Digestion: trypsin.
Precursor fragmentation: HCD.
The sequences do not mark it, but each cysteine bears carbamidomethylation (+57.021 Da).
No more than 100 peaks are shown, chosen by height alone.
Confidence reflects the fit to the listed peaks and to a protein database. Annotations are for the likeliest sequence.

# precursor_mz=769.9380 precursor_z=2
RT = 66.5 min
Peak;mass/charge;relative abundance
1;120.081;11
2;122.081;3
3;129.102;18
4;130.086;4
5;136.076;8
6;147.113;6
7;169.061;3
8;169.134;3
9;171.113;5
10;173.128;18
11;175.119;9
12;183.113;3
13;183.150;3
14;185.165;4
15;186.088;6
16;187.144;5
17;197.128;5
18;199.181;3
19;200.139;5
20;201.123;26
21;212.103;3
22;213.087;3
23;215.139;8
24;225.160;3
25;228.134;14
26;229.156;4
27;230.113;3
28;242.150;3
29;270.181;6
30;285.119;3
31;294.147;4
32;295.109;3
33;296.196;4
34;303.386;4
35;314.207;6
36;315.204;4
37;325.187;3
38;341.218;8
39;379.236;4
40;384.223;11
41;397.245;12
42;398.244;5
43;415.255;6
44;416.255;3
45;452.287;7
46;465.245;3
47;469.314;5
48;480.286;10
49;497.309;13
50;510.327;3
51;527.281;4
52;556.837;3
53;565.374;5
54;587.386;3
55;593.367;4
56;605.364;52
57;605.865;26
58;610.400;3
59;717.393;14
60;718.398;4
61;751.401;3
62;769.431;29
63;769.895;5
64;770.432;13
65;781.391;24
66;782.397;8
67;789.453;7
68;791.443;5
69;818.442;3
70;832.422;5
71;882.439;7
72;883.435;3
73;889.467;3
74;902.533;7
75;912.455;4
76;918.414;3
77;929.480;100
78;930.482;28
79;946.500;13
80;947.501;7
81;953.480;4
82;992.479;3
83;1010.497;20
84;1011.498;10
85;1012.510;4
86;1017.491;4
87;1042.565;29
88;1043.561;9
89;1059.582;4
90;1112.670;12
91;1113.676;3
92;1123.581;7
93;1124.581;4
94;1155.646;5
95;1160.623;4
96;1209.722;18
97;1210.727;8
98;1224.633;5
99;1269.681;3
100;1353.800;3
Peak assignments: 129.102: a2, 175.119: y1, 270.181: b3, 341.218: int INI, 384.223: b4, 465.245: y10²⁺, 469.314: a5, 480.286: b5-NH3, 497.309: b5, 593.367: b6-NH3, 832.422: y9, 912.455: y10-NH3, 929.480: y10, 930.482: y10+i, 1042.565: y11, 1043.561: y11+i, 1155.646: y12, 1269.681: y13
Likeliest peptide: GVINILPGSGSVVGNR
How sure: near certain
Mods: none
Theoretical neutral mass: 1537.8576 Da
Mass error: +2.5 ppm
Explained intensity: 31%
Bond coverage: 6 of 15
Measured neutral mass: 1537.861 Da
Order taken from the database: G1-I3, G8-N15